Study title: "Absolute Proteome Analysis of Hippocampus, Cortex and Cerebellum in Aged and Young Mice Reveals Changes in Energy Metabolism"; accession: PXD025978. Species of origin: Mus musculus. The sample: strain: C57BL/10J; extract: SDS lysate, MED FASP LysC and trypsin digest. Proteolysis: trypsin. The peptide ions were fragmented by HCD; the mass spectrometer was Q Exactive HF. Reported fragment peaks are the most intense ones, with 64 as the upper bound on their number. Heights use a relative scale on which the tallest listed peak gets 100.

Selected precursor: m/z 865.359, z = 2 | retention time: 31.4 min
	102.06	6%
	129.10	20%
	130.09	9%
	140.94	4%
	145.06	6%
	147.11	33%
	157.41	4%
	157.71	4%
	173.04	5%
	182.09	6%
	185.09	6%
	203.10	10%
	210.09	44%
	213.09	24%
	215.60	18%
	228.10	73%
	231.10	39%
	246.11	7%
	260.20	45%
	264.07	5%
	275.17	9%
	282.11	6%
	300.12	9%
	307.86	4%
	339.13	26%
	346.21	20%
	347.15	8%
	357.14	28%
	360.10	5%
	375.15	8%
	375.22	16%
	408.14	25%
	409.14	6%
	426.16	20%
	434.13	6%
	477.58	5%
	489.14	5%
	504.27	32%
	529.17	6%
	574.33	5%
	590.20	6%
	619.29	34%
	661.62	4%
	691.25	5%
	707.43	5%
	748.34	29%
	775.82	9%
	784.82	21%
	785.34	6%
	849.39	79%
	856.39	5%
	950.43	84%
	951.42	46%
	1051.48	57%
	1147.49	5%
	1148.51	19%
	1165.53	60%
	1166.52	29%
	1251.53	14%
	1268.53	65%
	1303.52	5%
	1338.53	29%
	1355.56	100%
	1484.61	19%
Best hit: GSTESCNTTTEDEDLK
Probability: 0.99
Modified residues: none
Molecular formula: C66H108N18O34S
Share of listed intensity explained: 72%
Bond coverage: 14 of 15
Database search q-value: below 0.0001
Protein match: Calcium/calmodulin-dependent protein kinase type II subunit gamma (Camk2g, Q923T9)
Residues: 380-395
Measured neutral mass: 1728.703 Da
Peaks accounted for: 102.06 imm(E), 129.10 y1-H2O, 130.09 y1-NH3, 145.06 b2, 147.11 y1, 185.09 int(TT-H2O), 203.10 int(TT), 213.09 int(TE-H2O), 228.10 b3-H2O, 231.10 int(TE), 246.11 b3, 260.20 y2, 347.15 a4, 357.14 b4-H2O, 375.15 b4, 375.22 y3, 434.13 int(ESCN), 489.14 int(EDED), 504.27 y4, 619.29 y5, 748.34 y6, 784.82 y14-NH3²⁺, 849.39 y7, 950.43 y8, 1051.48 y9, 1148.51 y10-NH3, 1165.53 y10, 1268.53 y11, 1338.53 y12-NH3, 1355.56 y12, 1484.61 y13